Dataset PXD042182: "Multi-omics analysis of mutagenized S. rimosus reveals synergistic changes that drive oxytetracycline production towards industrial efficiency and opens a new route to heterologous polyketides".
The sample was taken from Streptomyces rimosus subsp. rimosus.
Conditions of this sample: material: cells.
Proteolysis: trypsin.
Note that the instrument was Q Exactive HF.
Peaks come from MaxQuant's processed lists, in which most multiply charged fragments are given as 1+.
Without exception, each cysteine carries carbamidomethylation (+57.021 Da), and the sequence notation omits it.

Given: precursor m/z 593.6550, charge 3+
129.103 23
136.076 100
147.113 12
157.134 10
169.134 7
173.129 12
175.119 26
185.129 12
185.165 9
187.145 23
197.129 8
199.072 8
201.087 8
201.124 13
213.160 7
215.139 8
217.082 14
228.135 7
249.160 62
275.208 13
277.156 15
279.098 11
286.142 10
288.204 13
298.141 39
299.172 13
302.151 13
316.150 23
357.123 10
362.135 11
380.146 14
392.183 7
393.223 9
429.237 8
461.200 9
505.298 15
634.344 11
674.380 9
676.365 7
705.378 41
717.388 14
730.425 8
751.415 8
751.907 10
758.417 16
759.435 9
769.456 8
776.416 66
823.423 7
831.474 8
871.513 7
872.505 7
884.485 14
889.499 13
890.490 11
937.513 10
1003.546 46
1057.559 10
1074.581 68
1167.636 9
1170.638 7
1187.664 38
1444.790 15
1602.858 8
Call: IYDTVLANLAAETEKK (99%)
Mass error: -1.7 ppm | Explained intensity: 73% | Bonds covered: 12 of 15 | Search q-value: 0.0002 | Species: Streptomyces rimosus | Observed mass: 1777.943 Da | Stretches of unproven order: I1-Y2, T4-V5, T13-E14
Identified fragments:
- 147.113: y1
- 275.208: y2
- 505.298: y4
- 634.344: y5
- 889.499: y8
- 1187.664: y11
- 751.907: y14++
- 277.156: b2
- 392.183: b3
- 705.378: b6
- 776.416: b7
- 1003.546: b9
- 1074.581: b10
- 129.103: y1-H2O
- 1170.638: y11-NH3
- 758.417: b7-H2O
- 1057.559: b10-NH3
- 249.160: a2
- 157.134: internal-LA-CO
- 173.129: internal-TV-CO
- 185.129: internal-LA
- 185.165: internal-VL-CO
- 199.072: internal-DT-H2O
- 201.087: internal-AE
- 201.124: internal-TV
- 213.160: internal-VL
- 217.082: internal-DT
- 228.135: internal-NL
- 279.098: internal-YD
- 298.141: internal-DTV-H2O
- 299.172: internal-LAN
- 316.150: internal-DTV
- 362.135: internal-YDT-H2O
- 380.146: internal-YDT
- 429.237: internal-DTVL
- 136.076: Y immonium